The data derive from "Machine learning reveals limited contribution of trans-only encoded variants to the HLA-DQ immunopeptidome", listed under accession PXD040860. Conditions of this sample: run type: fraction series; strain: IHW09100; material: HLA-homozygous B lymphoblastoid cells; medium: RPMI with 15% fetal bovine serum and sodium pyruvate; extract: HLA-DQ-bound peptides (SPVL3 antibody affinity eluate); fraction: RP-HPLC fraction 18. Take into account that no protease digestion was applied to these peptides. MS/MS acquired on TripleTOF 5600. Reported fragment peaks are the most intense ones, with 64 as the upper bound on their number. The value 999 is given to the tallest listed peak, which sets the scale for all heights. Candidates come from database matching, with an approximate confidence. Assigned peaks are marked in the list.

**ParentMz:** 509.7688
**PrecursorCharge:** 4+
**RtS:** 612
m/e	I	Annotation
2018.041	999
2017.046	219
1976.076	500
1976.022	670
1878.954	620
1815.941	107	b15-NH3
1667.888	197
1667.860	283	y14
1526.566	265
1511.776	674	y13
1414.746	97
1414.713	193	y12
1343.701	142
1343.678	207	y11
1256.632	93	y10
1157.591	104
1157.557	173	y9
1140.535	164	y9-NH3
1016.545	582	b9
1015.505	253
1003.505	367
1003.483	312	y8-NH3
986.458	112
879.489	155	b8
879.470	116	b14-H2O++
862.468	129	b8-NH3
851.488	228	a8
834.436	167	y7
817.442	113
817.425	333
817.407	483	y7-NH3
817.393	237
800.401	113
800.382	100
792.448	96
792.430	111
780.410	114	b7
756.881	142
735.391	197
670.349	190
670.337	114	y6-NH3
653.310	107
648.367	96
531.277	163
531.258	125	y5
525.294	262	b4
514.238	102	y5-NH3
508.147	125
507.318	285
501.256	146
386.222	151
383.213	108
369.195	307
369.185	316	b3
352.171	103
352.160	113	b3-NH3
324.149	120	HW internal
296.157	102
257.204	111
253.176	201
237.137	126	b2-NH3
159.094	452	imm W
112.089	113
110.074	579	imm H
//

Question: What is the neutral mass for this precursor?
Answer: 2035.046 Da, the result of (m/z minus 1.00728) times 4.

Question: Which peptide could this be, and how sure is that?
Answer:
1. RPDRPASVHWFRNRGQG (99%)